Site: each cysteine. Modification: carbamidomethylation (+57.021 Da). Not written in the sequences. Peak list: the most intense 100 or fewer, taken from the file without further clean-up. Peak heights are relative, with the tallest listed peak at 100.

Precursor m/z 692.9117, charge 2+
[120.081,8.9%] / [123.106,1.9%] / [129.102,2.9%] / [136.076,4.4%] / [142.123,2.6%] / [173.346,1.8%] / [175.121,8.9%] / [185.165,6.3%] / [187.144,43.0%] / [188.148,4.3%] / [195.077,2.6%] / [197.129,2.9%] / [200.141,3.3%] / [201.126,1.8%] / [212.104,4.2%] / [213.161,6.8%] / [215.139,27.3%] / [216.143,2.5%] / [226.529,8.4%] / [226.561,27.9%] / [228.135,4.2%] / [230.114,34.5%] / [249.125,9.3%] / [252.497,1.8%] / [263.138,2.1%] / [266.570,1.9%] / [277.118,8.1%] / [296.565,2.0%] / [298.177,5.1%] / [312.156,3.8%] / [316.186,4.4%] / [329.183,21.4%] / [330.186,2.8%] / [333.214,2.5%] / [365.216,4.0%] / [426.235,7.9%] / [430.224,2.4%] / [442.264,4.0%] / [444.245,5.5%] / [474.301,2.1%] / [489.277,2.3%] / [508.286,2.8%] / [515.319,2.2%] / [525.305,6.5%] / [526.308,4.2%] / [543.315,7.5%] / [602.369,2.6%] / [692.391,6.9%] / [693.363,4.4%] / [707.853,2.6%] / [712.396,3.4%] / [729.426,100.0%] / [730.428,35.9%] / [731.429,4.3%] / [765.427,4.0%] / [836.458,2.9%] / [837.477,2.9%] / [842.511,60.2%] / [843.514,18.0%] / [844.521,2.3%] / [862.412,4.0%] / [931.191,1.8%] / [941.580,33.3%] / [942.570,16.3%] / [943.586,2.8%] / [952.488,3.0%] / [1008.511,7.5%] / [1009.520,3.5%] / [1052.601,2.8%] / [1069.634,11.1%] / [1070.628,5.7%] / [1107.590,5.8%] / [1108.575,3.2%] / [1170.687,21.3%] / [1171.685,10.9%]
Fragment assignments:
- 175.121: y1
- 474.301: y4
- 729.426: y7
- 365.216: y7(2+)
- 842.511: y8
- 941.580: y9
- 1069.634: y10
- 1170.687: y11
- 215.139: b2
- 316.186: b3
- 444.245: b4
- 543.315: b5
- 712.396: y7-NH3
- 1052.601: y10-NH3
- 197.129: b2-H2O
- 298.177: b3-H2O
- 426.235: b4-H2O
- 525.305: b5-H2O
- 187.144: a2
- 515.319: a5
- 185.165: internal VL-CO
- 200.141: internal QV-CO
- 212.104: internal TQ-H2O
- 213.161: internal VL
- 228.135: internal QV
- 230.114: internal TQ
- 329.183: internal TQV
- 442.264: internal ITQV
- 188.148: a2 M+1
- 216.143: b2 M+1
- 330.186: internal TQV M+1
- 526.308: b5-H2O M+1
- 730.428: y7 M+1
- 731.429: y7 M+2
- 843.514: y8 M+1
- 844.521: y8 M+2
- 1070.628: y10 M+1
- 1171.685: y11 M+1
Ranked matches:
1. TITQVLPSAVSLR [confident]
Formula: C61H109N17O19 | Precursor mass error: +0.2 ppm | Explained intensity: 75% | Source protein: TauD/TfdA-like domain-containing protein (FOMPIDRAFT_1046262, S8FT35) | Observed mass: 1383.809 Da | Cleavage: one end was not made by the enzyme | Residues the ladder does not order: T1-I2, P7-A9, V10-L12

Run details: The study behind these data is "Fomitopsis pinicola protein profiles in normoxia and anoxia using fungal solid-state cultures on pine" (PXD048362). Sampled organism(s): Fomitopsis pinicola. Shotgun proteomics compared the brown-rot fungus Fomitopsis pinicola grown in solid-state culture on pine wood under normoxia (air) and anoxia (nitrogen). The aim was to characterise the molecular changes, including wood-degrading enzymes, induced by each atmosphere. Proteolytic enzyme: trypsin. Note that the instrument was Orbitrap Exploris 480.